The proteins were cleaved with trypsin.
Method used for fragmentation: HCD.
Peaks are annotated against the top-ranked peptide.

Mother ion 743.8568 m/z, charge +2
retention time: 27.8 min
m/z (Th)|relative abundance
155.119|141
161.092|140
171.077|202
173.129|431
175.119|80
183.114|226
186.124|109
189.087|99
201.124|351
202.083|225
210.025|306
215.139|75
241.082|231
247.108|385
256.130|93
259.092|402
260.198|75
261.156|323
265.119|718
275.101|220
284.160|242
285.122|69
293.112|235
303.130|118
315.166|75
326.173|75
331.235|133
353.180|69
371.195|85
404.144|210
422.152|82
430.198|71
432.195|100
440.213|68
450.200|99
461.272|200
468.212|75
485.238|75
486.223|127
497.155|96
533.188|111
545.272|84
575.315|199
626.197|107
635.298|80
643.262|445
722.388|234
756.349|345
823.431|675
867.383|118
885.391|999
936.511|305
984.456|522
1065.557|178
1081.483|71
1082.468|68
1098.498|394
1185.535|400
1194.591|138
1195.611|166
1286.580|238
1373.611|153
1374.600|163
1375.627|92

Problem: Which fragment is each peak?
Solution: y2+ +NK = 261.156 | y4+ +SI = 461.272 | y5+ +N = 575.315 | y6+ +F = 722.388 | y7+ +T = 823.431 | y8+ +I = 936.511 | y9+ +E = 1065.557 | y10+ +E = 1194.591 | b2+ +EY = 293.112 | b3+ +E = 422.152 | y6-NH3++ = 353.180 | b2-H2O+ = 275.101 | b3-H2O+ = 404.144 | b4-H2O+ = 533.188 | a2+ = 265.119 | int(NSI) = 315.166 | int(TFNS) = 450.200

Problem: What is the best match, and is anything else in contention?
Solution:
* EYEEITFNSINK (prob. 0.99)

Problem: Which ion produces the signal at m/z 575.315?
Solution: m/z 575.315: y5+, the last 5 residues (NSINK), charge 1+.